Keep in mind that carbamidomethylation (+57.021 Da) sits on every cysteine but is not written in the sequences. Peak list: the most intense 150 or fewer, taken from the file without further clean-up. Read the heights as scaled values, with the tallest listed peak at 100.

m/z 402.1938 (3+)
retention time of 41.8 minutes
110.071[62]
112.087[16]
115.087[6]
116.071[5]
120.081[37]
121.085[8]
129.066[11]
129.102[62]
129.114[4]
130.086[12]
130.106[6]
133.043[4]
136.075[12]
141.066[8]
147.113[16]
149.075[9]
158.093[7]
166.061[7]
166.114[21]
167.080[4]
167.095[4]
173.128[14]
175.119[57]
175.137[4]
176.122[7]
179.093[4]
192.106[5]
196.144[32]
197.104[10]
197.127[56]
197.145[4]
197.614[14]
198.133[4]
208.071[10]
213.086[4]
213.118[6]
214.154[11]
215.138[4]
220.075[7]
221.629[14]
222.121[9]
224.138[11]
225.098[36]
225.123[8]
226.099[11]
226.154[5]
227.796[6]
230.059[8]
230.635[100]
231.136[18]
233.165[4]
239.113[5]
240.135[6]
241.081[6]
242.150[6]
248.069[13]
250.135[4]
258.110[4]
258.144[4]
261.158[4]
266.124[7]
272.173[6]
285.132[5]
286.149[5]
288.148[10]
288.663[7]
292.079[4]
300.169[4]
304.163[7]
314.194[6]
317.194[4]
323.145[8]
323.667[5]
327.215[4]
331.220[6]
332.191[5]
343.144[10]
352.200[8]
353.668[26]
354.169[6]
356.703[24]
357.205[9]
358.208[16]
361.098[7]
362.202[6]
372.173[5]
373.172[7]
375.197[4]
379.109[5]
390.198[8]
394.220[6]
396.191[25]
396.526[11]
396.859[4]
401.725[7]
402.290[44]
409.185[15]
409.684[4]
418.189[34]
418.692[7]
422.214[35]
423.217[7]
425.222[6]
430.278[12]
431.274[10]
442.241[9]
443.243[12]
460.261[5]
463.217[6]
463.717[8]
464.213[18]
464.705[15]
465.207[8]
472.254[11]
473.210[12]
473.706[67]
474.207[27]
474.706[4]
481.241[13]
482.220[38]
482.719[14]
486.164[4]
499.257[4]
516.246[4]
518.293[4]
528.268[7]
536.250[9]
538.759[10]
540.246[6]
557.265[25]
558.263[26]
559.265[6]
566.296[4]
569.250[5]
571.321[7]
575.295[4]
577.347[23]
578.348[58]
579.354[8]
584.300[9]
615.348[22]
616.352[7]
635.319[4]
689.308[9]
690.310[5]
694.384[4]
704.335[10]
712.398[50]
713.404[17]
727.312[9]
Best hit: QLQEMDERR (99%)
PTMs: none
Mass error: -5.8 ppm
From protein: Formin-binding protein 1-like (Fnbp1l, Q8K012)
Location: 214-222
Species: Mus musculus
Order taken from the database: none
Assignments:
R-NH3 immonium: 112.087
R immonium: 129.114
y1-NH3: 158.093
y2(2+): 166.114
y1: 175.119
y1+i: 176.122
a2: 214.154
y3-H2O(2+): 221.629
y3-NH3(2+): 222.121
b2-H2O: 224.138
b2-NH3: 225.123
y3(2+): 230.635
y3(2+)+i: 231.136
b2: 242.150
y4(2+): 288.148
y2-NH3: 314.194
y2: 331.220
b3-H2O: 352.200
y5(2+): 353.668
y5(2+)+i: 354.169
parent-H2O(3+): 396.191
parent-H2O(3+)+i: 396.526
parent-H2O(3+)+2i: 396.859
y6-H2O(2+): 409.185
y6-H2O(2+)+i: 409.684
y6(2+): 418.189
y6(2+)+i: 418.692
y3: 460.261
y7-H2O(2+): 473.210
y7-NH3(2+): 473.706
y7-NH3(2+)+i: 474.207
y7-NH3(2+)+2i: 474.706
b4-H2O: 481.241
y7(2+): 482.220
y7(2+)+i: 482.719
y8(2+): 538.759
y4-NH3: 558.263
y4-NH3+i: 559.265
y4: 575.295
y5-NH3: 689.308
y5-NH3+i: 690.310
b6-H2O: 727.312

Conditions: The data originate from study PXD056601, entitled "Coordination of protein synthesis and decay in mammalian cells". This sample is of Mus musculus origin. Protein cleavage by trypsin. Instrument: Orbitrap Exploris 480, HCD.